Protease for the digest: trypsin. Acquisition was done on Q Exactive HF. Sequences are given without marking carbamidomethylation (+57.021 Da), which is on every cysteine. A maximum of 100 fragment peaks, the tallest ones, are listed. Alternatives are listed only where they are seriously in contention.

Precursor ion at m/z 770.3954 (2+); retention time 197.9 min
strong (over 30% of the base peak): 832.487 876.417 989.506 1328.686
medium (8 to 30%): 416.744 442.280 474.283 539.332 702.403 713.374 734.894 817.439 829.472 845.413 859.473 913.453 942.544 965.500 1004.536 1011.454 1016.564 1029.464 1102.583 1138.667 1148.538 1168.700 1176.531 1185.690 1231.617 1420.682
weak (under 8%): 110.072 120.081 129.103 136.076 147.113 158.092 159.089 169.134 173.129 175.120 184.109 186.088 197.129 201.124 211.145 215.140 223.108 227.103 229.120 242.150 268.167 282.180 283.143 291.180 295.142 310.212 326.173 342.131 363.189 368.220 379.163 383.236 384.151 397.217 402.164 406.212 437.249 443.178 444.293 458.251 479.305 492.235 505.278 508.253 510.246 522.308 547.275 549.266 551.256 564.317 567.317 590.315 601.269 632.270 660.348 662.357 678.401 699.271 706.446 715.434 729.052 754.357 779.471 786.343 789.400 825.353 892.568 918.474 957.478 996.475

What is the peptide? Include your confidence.
NPPEILSEADLWR [0.99]

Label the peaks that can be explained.
175.12	y1 +R
474.28	y3 +LW
660.35	y5 +AD
876.42	y7 +SE
989.51	y8 +L
1102.58	y9 +I
1328.69	y11 +PE
713.37	y12²⁺ +P
158.09	y1-NH3
184.11	a2
159.09	imm(W)

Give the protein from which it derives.
Serine/threonine-protein phosphatase (BN1205_042330, B9QQ26, Toxoplasma gondii), residues 606 to 618.

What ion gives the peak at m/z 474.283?
The ion y3 gives the peak at m/z 474.283; it corresponds to the last 3 residues (LWR), charge 1+.